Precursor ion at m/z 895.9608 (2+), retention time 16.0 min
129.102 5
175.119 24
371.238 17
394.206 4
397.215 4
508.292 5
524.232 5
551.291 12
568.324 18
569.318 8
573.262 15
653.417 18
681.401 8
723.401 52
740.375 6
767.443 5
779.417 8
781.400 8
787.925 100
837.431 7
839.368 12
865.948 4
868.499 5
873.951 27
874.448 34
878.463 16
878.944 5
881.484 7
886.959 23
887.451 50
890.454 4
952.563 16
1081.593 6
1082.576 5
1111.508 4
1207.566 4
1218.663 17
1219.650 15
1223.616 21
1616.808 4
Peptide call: TDEARHEASILPGPAAR
Confidence: 0.99
Modifications: none; Calculated mass: 1789.9071 Da; Bond coverage: 8 of 16; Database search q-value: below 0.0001; From protein: MotA/TolQ/ExbB proton channel (Amuc_0287, B2UMS3); Taxon: Akkermansia muciniphila; Neutral mass: 1789.907 Da; Order not shown by the fragments: T1-D2, A4-R5, A8-I10, P12-A16
Marked peaks:
- y1, 175.119
- y4-NH3, 397.215
- y6-NH3, 551.291
- y6, 568.324
- b5, 573.262
- y7, 681.401
- y14(2+), 723.401
- y15-NH3(2+), 779.417
- y15(2+), 787.925
- b7, 839.368
- precursor-H2O(2+), 886.959
- precursor-NH3(2+), 887.451
- y10, 952.563
- y11, 1081.593
- y12, 1218.663
- b11, 1223.616
- b16, 1616.808

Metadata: The sample derives from Akkermansia muciniphila ATCC BAA-835. Conditions of this sample: strain: MucT (ATCC BAA-835); material: cells; medium: basal medium; treatment: vehicle control; time: 21 h. Proteolysis: trypsin. Mass spectrometer: Orbitrap Exploris 480. Fragmentation method: HCD.